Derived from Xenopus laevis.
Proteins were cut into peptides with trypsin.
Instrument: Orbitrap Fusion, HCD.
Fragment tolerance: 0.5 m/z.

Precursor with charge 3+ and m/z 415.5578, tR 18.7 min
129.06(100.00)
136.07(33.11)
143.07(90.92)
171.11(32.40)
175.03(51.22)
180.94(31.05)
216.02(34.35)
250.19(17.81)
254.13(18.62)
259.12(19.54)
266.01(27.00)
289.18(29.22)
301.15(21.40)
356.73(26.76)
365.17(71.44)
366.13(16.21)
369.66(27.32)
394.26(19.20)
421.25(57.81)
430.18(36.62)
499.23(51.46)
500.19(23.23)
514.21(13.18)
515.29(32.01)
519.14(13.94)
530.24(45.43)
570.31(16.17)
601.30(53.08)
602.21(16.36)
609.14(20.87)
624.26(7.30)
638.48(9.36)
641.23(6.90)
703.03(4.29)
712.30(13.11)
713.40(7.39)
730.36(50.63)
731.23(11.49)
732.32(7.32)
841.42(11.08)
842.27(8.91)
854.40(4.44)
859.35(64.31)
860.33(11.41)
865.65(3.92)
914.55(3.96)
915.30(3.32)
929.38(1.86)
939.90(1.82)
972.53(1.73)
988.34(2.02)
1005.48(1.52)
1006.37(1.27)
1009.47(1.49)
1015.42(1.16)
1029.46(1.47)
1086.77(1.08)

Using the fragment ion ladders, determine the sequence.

For precursor m/z 415.5578 and charge 3+: neutral mass 1243.652 Da.

y ladder from the C-terminus, baseline water + proton = 19.018:
y1 175.03: +156.01 = R
y2 289.18: +114.15 = N
y4 530.24: +241.06 = a gap consistent with K/Q + L/I
y5 601.30: +71.06 = A
y6 730.36: +129.06 = E
y7 859.35: +128.99 = E
y8 972.53: +113.18 = L/I
y9 1029.46: +56.93 = G
Taking the last y ion from MH+ leaves 215.20 = a gap consistent with K/Q + S, or N + T

Partial sequence: <gap 215.20>GLEEA<gap 241.06>NR. I and L are not distinguished.

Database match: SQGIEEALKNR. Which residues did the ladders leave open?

The gap of 215.20 is SQ, calculated 215.091.
The gap of 241.06 is LK, calculated 241.179.
Peptide mass: 1243.652 Da (calculated).

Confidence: very high
Annotated peaks:
- 175.03: y(1)
- 289.18: y(2)
- 530.24: y(4)
- 601.30: y(5)
- 301.15: y(5)++
- 730.36: y(6)
- 859.35: y(7)
- 430.18: y(7)++
- 972.53: y(8)
- 1029.46: y(9)
- 515.29: y(9)++
- 216.02: b(2)
- 712.30: y(6)-H2O
- 356.73: y(6)-H2O++
- 841.42: y(7)-H2O
- 570.31: y(10)-H2O++
- 602.21: y(5) iso1
- 713.40: y(6)-H2O iso1
- 731.23: y(6) iso1
- 860.33: y(7) iso1